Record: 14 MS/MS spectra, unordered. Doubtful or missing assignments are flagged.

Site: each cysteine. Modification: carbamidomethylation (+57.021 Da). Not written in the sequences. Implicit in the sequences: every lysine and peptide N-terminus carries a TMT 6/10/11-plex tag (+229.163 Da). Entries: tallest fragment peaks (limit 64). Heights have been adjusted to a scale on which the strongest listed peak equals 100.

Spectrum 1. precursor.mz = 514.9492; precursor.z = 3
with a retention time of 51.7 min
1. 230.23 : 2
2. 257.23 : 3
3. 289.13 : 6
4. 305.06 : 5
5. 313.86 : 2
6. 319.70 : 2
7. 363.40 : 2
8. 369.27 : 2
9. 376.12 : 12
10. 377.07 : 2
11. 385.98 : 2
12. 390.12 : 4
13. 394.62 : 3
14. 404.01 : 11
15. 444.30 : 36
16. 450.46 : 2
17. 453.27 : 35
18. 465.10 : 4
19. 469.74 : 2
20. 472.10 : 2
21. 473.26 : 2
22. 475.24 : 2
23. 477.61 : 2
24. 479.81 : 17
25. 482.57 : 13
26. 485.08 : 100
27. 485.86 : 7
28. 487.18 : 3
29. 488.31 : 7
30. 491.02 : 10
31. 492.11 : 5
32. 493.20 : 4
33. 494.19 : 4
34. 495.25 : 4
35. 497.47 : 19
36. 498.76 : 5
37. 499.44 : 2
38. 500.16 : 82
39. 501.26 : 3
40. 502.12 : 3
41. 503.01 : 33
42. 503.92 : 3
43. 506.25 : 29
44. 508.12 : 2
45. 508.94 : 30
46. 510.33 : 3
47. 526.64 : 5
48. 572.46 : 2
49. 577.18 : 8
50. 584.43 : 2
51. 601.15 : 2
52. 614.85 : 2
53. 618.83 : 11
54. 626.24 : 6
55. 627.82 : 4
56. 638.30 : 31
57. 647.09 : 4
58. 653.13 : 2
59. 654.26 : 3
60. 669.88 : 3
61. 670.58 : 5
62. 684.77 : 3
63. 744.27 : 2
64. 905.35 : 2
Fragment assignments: 390.12 is y4 | 491.02 is y5 | 638.30 is y6 | 319.70 is y6++ | 453.27 is b7++ | 444.30 is b7-H2O++ | 618.83 is b10-H2O++ | 376.12 is a2 | 404.01 is b6++ or b2 | 508.94 is precursor-H2O+++ | 492.11 is y5 13C
Interpretation: SSLTSTVFTTGGR
Confidence: 99%
Monoisotopic mass: 1541.8252 Da | Error: +0.4 ppm | Bonds covered: 3 of 12 | Order taken from the database: S1-V7, T10-R13

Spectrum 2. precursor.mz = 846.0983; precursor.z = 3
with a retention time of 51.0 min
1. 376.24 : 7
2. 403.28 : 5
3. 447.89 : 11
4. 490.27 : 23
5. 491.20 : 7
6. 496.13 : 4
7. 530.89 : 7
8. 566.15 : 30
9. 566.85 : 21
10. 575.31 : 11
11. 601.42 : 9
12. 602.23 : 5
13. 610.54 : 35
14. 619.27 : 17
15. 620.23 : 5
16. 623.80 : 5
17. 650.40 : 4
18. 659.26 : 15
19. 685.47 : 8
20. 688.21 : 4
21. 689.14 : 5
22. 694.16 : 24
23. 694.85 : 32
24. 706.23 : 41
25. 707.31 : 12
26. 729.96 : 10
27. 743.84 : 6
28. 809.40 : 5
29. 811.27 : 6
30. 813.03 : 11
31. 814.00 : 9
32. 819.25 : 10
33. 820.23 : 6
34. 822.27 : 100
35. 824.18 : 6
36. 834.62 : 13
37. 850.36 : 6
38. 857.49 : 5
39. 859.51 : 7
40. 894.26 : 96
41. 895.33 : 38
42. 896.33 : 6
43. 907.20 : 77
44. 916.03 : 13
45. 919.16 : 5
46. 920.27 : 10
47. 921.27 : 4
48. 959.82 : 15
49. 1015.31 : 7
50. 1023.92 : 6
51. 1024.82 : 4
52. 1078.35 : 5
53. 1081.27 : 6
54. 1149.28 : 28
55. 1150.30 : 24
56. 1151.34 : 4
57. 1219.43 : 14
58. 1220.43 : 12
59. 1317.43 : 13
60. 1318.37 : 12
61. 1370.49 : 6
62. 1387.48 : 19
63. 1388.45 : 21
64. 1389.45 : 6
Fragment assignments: 376.24 is y1 | 490.27 is y2 | 619.27 is y3 | 706.23 is y4 | 819.25 is y5 | 920.27 is y6 | 1219.43 is y9 | 610.54 is y9++ | 1387.48 is y11 | 694.85 is y11++ | 729.96 is y12++ | 822.27 is y14++ | 857.49 is y15++ | 894.26 is b7 | 1078.35 is b9 | 1149.28 is b10 | 575.31 is b10++ | 623.80 is b11++ | 1317.43 is b12 | 659.26 is b12++ | 859.51 is b16++ | 916.03 is b17++ | 959.82 is b18++ | 1023.92 is b19++ | 688.21 is y4-H2O | 689.14 is y4-NH3 | 566.15 is b10-H2O++ | 850.36 is b16-H2O++ | 907.20 is b17-H2O++ | 491.20 is y2 13C | 620.23 is y3 13C | 707.31 is y4 13C | 820.23 is y5 13C | 895.33 is b7 13C | 921.27 is y6 13C | 1150.30 is b10 13C | 1220.43 is y9 13C | 1318.37 is b12 13C
Interpretation: STCSSAAPSAPAPAMTISENK
Confidence: 99%
Monoisotopic mass: 2535.2715 Da | Error: +0.6 ppm | Bonds covered: 12 of 20 | Order taken from the database: S1-A6, P8-S9, P13-M15

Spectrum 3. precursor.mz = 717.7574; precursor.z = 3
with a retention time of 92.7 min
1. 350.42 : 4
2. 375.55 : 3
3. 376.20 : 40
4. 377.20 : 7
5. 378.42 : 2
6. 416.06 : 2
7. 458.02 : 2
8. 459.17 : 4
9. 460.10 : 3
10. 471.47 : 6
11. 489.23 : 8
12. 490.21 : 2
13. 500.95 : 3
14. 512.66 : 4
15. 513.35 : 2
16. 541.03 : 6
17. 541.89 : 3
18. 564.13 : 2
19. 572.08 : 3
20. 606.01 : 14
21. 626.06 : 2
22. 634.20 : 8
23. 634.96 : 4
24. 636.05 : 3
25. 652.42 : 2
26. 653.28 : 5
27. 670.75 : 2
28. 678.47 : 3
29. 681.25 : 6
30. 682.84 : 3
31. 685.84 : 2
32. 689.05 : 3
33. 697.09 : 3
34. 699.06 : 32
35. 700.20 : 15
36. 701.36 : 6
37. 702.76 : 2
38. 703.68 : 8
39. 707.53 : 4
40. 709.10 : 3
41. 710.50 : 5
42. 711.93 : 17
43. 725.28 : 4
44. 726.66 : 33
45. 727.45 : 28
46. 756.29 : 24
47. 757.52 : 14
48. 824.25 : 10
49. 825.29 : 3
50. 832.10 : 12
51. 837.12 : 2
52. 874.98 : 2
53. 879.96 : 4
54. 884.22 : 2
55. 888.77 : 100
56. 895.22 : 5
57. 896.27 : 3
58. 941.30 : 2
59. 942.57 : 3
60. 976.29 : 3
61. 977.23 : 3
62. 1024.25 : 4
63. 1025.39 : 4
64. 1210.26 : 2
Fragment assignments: 376.20 is y1 | 489.23 is y2 | 699.06 is y4 | 756.29 is y5 | 941.30 is y7 | 564.13 is y9++ | 416.06 is b1 | 626.06 is b3 | 725.28 is b4 | 824.25 is b5 | 895.22 is b6 | 1024.25 is b7 | 606.01 is b9++ | 726.66 is b12++ | 832.10 is b14++ | 888.77 is b15++ | 711.93 is precursor-H2O+++ | 377.20 is y1 13C | 490.21 is y2 13C | 700.20 is y4 13C | 825.29 is b5 13C | 896.27 is b6 13C
Interpretation: WPIVVAEGEGQGPLIK
Confidence: 99%
Monoisotopic mass: 2150.2505 Da | Error: -0.1 ppm | Bonds covered: 11 of 15 | Order taken from the database: P2-I3, G8-E9, G10-Q11, P13-L14

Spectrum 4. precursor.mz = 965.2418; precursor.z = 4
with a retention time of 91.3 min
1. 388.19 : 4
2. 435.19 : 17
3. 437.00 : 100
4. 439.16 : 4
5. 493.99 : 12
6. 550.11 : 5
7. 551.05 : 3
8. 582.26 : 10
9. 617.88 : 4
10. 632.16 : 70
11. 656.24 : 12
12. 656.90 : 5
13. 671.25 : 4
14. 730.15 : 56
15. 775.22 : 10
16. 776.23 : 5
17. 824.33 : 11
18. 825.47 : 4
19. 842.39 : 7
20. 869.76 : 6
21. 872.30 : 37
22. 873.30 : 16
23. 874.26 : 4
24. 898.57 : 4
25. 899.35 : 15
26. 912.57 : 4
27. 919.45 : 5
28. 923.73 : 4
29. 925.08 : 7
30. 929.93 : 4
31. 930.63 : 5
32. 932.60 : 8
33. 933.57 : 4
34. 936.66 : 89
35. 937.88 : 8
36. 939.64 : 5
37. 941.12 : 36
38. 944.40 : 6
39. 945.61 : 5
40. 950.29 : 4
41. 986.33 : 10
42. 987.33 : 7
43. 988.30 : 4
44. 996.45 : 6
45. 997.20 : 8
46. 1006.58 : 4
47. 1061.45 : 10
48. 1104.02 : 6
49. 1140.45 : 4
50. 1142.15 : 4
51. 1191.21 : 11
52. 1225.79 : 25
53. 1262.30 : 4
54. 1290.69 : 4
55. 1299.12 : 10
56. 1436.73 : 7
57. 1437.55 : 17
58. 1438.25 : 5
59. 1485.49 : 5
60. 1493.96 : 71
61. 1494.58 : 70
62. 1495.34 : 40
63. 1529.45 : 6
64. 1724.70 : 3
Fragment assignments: 435.19 is y3 | 550.11 is y4 | 775.22 is y6 | 388.19 is y6++ | 872.30 is y7 | 437.00 is y7++ | 986.33 is y8 | 493.99 is y8++ | 656.24 is y11++ | 824.33 is b6 | 582.26 is b9++ | 632.16 is b10++ | 730.15 is b12++ | 842.39 is b14++ | 899.35 is b15++ | 997.20 is b17++ | 1061.45 is b18++ | 1436.73 is b25++ | 1493.96 is b26++ | 1299.12 is y24-H3PO4++ or y23++ | 941.12 is precursor-H3PO4++++ | 776.23 is y6 13C | 825.47 is b6 13C | 873.30 is y7 13C | 987.33 is y8 13C
Interpretation: GSHSLLPNQVPVPQLPVQSATS[Phospho]PDLNPPQDPYR
Confidence: 80%
Not ruled out: GSHSLLPNQVPVPQLPVQSAT[Phospho]SPDLNPPQDPYR, 10%; GSHSLLPNQVPVPQLPVQS[Phospho]ATSPDLNPPQDPYR, 5%
Same sequence; the site is what is uncertain.

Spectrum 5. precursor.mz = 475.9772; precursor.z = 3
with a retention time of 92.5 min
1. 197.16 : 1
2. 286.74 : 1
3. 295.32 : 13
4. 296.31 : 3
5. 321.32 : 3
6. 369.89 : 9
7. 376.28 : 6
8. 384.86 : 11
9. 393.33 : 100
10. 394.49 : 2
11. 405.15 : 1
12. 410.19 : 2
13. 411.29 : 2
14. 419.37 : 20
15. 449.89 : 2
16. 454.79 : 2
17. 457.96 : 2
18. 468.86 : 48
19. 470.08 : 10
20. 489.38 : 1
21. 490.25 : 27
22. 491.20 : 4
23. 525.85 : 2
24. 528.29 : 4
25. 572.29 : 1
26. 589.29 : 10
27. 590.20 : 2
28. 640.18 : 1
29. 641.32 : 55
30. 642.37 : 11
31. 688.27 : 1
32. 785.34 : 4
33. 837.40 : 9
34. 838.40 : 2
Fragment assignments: 376.28 is y1 | 490.25 is y2 | 589.29 is y3 | 295.32 is y3++ | 785.34 is y5 | 393.33 is y5++ | 528.29 is b3 | 641.32 is b4 | 321.32 is b4++ | 369.89 is b5++ | 837.40 is b6 | 419.37 is b6++ | 468.86 is b7++ | 384.86 is y5-NH3++ | 410.19 is b6-H2O++ | 491.20 is y2 13C | 590.20 is y3 13C | 642.37 is b4 13C | 838.40 is b6 13C
Interpretation: NLAIPVVNK
Confidence: 99%
Monoisotopic mass: 1424.9121 Da | Error: -1.6 ppm | Bonds covered: 6 of 8 | Order taken from the database: N1-A3

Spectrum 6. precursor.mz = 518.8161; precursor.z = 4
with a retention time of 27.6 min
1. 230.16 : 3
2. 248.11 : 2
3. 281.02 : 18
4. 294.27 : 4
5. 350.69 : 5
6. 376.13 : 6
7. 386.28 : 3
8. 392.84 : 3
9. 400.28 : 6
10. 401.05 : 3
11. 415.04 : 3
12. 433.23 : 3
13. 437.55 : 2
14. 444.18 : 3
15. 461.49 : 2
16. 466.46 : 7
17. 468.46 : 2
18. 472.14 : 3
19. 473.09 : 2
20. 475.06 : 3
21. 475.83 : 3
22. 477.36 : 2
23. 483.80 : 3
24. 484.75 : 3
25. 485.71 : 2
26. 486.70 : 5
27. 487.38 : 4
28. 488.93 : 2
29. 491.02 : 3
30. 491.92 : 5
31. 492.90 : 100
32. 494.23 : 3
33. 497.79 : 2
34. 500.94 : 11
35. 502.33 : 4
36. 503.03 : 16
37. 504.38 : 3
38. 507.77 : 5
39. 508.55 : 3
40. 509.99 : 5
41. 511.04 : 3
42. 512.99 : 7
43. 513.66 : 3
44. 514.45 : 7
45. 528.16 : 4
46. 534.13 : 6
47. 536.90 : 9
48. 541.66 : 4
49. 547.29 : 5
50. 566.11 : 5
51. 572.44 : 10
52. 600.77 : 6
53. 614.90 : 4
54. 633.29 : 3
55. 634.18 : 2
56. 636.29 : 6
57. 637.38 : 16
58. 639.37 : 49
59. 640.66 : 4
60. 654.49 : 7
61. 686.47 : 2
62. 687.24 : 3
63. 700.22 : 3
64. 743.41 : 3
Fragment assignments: 500.94 is y7++ | 637.38 is y10++ | 536.90 is b6++
Interpretation: KLVGSEQAPGRDK
Confidence: 99%
Monoisotopic mass: 2071.2358 Da | Error: -0.3 ppm | Bonds covered: 2 of 12 | Order taken from the database: K1-V3, G4-E6, Q7-K13

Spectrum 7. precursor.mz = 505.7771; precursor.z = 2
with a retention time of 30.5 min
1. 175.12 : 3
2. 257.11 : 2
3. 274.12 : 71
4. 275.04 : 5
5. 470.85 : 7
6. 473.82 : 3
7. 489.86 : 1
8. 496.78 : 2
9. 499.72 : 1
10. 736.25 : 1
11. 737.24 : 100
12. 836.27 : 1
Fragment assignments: 175.12 is y1 | 274.12 is y2 | 737.24 is b5 | 836.27 is b6 | 257.11 is y2-NH3
Interpretation: YGATDVR
Confidence: 95%
Monoisotopic mass: 1009.5395 Da | Error: +0.1 ppm | Bonds covered: 2 of 6 | Order taken from the database: Y1-D5

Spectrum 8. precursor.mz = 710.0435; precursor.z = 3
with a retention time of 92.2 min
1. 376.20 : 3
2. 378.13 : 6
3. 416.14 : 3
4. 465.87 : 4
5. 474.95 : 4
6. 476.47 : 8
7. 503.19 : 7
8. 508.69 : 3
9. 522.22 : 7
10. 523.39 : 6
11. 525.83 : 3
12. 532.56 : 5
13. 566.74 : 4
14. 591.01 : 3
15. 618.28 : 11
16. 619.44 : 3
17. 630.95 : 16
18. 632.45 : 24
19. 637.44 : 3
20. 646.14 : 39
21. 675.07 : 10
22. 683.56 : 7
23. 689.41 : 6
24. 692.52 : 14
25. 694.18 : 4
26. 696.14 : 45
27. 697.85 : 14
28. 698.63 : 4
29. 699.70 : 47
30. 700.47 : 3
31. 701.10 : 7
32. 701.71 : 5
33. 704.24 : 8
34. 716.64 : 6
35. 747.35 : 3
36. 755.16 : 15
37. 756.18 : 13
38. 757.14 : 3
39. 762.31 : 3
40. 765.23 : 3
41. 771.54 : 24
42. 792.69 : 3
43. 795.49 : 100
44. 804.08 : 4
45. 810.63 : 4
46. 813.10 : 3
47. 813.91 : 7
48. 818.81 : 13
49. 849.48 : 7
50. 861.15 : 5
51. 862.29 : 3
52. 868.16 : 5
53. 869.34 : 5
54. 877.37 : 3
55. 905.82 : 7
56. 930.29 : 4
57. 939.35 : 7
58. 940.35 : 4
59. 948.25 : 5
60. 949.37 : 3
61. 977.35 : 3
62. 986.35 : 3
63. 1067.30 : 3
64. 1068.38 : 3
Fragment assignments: 503.19 is y5 | 618.28 is y6 | 755.16 is y7 | 939.35 is y9 | 416.14 is b1 | 762.31 is b4 | 948.25 is b6 | 630.95 is b9++ | 675.07 is y13-H2O++ | 704.24 is precursor-H2O+++ | 619.44 is y6 13C | 940.35 is y9 13C | 949.37 is b6 13C
Interpretation: WVSCVSLQALHDALSGR
Confidence: 99%
Monoisotopic mass: 2127.1098 Da | Error: -0.5 ppm | Bonds covered: 8 of 16 | Order taken from the database: V2-C4, V5-S6, L7-Q8, A13-R17

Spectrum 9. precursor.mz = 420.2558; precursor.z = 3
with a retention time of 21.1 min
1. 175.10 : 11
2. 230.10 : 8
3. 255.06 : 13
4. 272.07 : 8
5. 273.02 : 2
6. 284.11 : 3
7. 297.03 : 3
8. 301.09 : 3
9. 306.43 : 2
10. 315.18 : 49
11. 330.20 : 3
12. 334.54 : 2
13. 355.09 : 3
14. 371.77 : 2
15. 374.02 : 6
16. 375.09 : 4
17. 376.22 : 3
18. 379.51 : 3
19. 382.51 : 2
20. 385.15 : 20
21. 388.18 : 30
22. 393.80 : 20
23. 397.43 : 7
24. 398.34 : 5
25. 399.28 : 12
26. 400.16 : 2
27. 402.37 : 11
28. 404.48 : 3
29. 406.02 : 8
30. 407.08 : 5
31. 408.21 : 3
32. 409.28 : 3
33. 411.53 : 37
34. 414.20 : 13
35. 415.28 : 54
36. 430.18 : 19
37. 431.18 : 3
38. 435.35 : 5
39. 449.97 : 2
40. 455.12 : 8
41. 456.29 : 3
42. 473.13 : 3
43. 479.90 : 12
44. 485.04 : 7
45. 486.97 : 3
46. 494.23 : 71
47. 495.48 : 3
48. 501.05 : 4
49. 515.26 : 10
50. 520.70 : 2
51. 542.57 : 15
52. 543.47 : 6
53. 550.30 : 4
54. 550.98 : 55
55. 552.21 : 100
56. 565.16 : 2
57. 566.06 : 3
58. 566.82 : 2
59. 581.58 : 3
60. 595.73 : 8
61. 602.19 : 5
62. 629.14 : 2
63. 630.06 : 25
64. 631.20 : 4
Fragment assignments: 175.10 is y1 | 272.07 is y2 | 415.28 is y5++ | 479.90 is y6++ | 301.09 is b1 | 430.18 is b2 | 630.06 is b4 | 494.23 is b5++ | 542.57 is b6++ | 255.06 is y2-NH3 | 315.18 is y3++ or b4++ | 414.20 is precursor-H2O+++ | 431.18 is b2 13C | 631.20 is b4 13C
Interpretation: AEAEKPR
Confidence: 99%
Monoisotopic mass: 1257.7447 Da | Error: +0.7 ppm | Bonds covered: 5 of 6 | Order taken from the database: A3-E4

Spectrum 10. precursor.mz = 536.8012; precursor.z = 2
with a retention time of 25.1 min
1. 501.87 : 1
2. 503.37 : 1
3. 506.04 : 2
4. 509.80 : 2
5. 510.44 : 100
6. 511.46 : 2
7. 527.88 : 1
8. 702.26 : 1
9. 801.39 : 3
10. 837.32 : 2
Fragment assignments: 801.39 is b7
Interpretation: GSEAAGVPR
Confidence: 90%
Monoisotopic mass: 1071.5876 Da | Error: +0.3 ppm | Bonds covered: 1 of 8 | Order taken from the database: G1-V7, P8-R9

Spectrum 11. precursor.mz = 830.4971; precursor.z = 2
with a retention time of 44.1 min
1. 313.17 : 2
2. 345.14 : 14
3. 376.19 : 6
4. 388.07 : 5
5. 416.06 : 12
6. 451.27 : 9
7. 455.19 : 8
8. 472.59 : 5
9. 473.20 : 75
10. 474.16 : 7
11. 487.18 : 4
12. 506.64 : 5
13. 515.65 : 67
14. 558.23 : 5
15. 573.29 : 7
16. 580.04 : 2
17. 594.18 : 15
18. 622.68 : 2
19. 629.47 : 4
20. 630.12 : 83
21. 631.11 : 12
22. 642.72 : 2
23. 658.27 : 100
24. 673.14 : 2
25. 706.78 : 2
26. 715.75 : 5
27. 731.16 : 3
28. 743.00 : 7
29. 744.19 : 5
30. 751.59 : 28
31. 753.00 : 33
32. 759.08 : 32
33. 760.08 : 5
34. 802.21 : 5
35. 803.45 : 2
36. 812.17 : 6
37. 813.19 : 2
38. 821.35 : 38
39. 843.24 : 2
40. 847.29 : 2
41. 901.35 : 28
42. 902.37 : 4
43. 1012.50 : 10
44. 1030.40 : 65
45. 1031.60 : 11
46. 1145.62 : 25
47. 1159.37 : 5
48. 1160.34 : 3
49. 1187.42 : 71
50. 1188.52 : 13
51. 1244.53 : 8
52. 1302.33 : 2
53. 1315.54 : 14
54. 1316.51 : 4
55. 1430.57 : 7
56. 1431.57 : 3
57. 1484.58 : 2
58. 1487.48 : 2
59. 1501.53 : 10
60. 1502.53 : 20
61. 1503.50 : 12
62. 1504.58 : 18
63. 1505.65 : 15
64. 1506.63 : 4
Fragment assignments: 376.19 is y1 | 473.20 is y2 | 901.35 is y4 | 451.27 is y4++ | 1030.40 is y5 | 515.65 is y5++ | 1145.62 is y6 | 573.29 is y6++ | 1244.53 is y7 | 622.68 is y7++ | 1315.54 is y8 | 658.27 is y8++ | 345.14 is b1 | 416.06 is b2 | 630.12 is b4 | 759.08 is b5 | 1187.42 is b7 | 594.18 is b7++ | 455.19 is y2-H2O | 1012.50 is y5-H2O | 812.17 is b6-H2O | 388.07 is a2 | 487.18 is a3 | 731.16 is a5 | 802.21 is a6 | 821.35 is precursor-H2O++ | 474.16 is y2 13C | 631.11 is b4 13C | 760.08 is b5 13C | 813.19 is b6-H2O 13C | 902.37 is y4 13C | 1188.52 is b7 13C | 1316.51 is y8 13C
Interpretation: DAVDEAKPK
Confidence: 99%
Monoisotopic mass: 1658.9812 Da | Error: -0.9 ppm | Bonds covered: 7 of 8 | Order taken from the database: A6-K7

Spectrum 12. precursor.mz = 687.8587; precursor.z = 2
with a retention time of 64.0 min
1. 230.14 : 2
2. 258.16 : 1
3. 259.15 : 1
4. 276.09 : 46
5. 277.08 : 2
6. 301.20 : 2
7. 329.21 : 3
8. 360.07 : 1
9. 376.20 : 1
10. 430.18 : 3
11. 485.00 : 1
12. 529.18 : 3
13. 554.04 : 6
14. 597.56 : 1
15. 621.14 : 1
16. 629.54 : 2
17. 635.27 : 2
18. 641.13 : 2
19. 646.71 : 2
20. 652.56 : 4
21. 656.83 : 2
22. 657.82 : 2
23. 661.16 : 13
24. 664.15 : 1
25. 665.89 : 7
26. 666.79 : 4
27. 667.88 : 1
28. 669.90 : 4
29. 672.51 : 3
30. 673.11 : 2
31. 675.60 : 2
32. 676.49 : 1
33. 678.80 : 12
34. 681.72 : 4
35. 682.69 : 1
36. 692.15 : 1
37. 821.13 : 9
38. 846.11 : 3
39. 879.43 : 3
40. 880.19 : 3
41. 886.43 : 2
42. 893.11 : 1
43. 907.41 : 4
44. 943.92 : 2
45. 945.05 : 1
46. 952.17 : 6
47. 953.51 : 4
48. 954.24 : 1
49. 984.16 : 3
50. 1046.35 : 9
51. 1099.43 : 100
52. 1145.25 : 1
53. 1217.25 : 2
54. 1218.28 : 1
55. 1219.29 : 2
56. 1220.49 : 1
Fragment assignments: 276.09 is y2 | 554.04 is y4 | 846.11 is y6 | 1046.35 is y8 | 329.21 is b1 | 430.18 is b2 | 529.18 is b3 | 821.13 is b5 | 1099.43 is b7 | 678.80 is precursor-H2O++
Interpretation: VTVYEYDTR
Confidence: 99%
Monoisotopic mass: 1373.7030 Da | Error: -0.1 ppm | Bonds covered: 5 of 8 | Order taken from the database: Y4-E5, Y6-D7, T8-R9

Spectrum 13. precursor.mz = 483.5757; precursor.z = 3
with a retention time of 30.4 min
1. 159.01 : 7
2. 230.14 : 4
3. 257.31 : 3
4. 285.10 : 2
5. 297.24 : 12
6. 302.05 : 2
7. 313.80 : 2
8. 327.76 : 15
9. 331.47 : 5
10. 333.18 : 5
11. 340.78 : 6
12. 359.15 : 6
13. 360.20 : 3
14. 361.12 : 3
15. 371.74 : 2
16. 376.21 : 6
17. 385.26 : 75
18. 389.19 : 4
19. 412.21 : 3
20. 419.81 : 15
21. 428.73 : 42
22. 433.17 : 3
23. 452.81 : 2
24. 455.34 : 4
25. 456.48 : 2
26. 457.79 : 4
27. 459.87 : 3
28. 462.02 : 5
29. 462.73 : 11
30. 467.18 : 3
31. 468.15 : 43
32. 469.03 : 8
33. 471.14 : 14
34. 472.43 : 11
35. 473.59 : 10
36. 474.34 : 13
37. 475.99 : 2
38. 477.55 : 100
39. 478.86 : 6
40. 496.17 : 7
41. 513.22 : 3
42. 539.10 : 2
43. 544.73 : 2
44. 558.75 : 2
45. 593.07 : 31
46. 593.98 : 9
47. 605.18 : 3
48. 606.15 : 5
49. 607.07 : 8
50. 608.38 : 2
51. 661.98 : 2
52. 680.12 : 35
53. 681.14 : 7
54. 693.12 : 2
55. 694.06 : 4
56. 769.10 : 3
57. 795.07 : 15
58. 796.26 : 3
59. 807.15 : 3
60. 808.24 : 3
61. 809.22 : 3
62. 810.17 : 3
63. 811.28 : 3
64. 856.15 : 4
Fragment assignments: 496.17 is y4 | 593.07 is y5 | 297.24 is y5++ | 680.12 is y6 | 795.07 is y7 | 468.15 is b2 | 327.76 is b3++ | 769.10 is b4 | 385.26 is b4++ | 856.15 is b5 | 428.73 is b5++ | 419.81 is b5-H2O++ | 159.01 is W immonium | 469.03 is b2 13C | 593.98 is y5 13C | 681.14 is y6 13C | 796.26 is y7 13C
Interpretation: THWDSPYTGR
Confidence: 99%
Monoisotopic mass: 1447.7047 Da | Error: +0.4 ppm | Bonds covered: 5 of 9 | Order taken from the database: T1-H2, Y7-R10

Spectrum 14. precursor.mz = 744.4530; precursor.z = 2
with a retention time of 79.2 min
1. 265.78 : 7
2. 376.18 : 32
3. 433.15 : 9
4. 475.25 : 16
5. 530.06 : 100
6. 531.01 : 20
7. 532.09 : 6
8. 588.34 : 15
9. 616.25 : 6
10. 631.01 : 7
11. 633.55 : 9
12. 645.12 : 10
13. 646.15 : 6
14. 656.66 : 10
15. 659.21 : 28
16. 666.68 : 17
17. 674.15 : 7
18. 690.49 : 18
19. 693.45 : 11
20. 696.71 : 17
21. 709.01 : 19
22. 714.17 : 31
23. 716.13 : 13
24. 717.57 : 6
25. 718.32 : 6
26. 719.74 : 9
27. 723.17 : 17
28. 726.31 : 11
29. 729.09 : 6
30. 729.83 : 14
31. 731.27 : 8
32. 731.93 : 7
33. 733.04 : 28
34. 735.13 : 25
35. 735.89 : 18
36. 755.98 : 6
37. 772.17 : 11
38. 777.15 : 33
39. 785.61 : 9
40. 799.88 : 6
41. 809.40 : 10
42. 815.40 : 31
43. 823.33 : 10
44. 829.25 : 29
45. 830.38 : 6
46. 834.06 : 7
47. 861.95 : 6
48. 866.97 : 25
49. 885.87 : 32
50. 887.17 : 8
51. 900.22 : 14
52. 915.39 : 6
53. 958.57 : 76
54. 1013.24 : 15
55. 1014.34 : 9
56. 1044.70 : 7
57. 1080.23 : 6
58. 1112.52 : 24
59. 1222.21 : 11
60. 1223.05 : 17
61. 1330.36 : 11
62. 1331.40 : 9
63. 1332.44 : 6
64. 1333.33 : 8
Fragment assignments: 376.18 is y1 | 475.25 is y2 | 588.34 is y3 | 958.57 is y6 | 530.06 is b3 | 716.13 is b4 | 829.25 is b5 | 1112.52 is b8 | 531.01 is b3 13C | 830.38 is b5 13C
Interpretation: GQDWIALVK
Confidence: 99%
Monoisotopic mass: 1486.8913 Da | Error: +0.1 ppm | Bonds covered: 6 of 8 | Order taken from the database: G1-D3

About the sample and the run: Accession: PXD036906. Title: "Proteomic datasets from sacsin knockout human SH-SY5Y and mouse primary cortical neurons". Source organism: Mus musculus. Digestion protease: trypsin. Acquired with CID fragmentation. Fragment masses are of low resolution, good to about 0.5 m/z.